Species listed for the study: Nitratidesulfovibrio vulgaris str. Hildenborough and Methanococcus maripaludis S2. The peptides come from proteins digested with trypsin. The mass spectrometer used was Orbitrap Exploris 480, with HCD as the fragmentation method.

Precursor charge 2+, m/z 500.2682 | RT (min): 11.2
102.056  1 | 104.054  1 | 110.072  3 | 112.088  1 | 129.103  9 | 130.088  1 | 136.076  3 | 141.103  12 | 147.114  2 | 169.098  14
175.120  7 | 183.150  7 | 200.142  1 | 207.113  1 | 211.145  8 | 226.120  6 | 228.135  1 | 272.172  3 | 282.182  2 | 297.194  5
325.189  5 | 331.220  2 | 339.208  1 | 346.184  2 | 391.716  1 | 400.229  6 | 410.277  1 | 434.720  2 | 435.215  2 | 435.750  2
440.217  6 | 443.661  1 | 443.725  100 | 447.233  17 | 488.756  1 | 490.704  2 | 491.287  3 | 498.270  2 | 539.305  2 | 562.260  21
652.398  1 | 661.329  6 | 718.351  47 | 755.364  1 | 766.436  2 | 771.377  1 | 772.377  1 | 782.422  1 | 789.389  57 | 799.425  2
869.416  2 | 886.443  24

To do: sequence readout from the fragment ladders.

The 2+ precursor ion, m/z 500.2682, has neutral mass 998.522 Da.

Reading the y ions from the C-terminus, with water plus a proton (19.018) as the start:
y1 175.120: +156.102 = R
y3 346.184: +171.064 = a gap, perhaps G + N
y4 447.233: +101.049 = T
y5 562.260: +115.027 = D
y6 661.329: +99.069 = V
y7 718.351: +57.022 = G
y8 789.389: +71.038 = A
y9 886.443: +97.054 = P
The gap from the last y ion to the whole peptide (MH+) is 113.09, which corresponds to L/I

Starting from a proton (1.007), the b series reads from the N-terminus:
b2 211.145: +210.138 = a gap, perhaps L/I + P
b3 282.182: +71.037 = A
b4 339.208: +57.026 = G

These steps get as far as LPAGVDT[171.064]R, leaving the gaps open. Each L may be isoleucine.

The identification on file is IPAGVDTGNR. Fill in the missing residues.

The gap of 171.064 is GN, calculated 171.064.
Peptide mass: 998.515 Da (calculated).

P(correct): 0.99
Peak identities: 112.088 imm R-NH3, 141.103 int(PA-CO), 169.098 int(PA), 175.120 y1, 183.150 a2, 211.145 b2, 226.120 int(PAG), 228.135 int(AGV), 282.182 b3, 325.189 int(PAGV), 339.208 b4, 346.184 y3, 434.720 y9-H2O^2+, 435.215 y9-NH3^2+, 440.217 int(PAGVD), 443.725 y9^2+, 447.233 y4, 562.260 y5, 661.329 y6, 718.351 y7, 771.377 y8-H2O, 772.377 y8-H2O isotope, 789.389 y8, 869.416 y9-NH3, 886.443 y9